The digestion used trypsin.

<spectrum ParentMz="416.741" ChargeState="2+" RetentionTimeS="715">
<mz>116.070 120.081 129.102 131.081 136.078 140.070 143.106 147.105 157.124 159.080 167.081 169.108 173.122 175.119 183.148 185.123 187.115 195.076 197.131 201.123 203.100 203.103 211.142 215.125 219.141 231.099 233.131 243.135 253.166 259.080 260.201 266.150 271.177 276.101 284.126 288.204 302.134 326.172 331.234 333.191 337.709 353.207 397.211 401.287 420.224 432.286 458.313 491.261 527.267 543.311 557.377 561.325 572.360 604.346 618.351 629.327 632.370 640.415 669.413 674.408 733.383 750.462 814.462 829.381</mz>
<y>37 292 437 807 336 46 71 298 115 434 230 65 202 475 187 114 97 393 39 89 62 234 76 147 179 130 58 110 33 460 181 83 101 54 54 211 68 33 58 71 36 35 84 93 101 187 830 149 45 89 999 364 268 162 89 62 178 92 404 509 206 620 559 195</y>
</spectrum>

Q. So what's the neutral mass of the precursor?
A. M = (m/z − 1.00728) × 2 = 831.467 Da.

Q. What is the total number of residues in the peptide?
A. The peptide is 7 residues long.

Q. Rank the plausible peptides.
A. QM[Oxidation]VGILR
Chance of being right: 98%

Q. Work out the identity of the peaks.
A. 175.119: y1; 271.177: y2-NH3; 276.101: b2; 288.204: y2; 401.287: y3; 458.313: y4; 527.267: b5-H2O; 557.377: y5; 640.415: y6-CH4SO

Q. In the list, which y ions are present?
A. y1, y2, y3, y4 and y5.

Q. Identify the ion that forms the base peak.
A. m/z 557.377 corresponds to y5, i.e. the last 5 residues (VGILR), charge 1+.

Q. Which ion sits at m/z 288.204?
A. At m/z 288.204 the ion is y2, which denotes the last 2 residues (LR), charge 1+.

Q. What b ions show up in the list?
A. b2.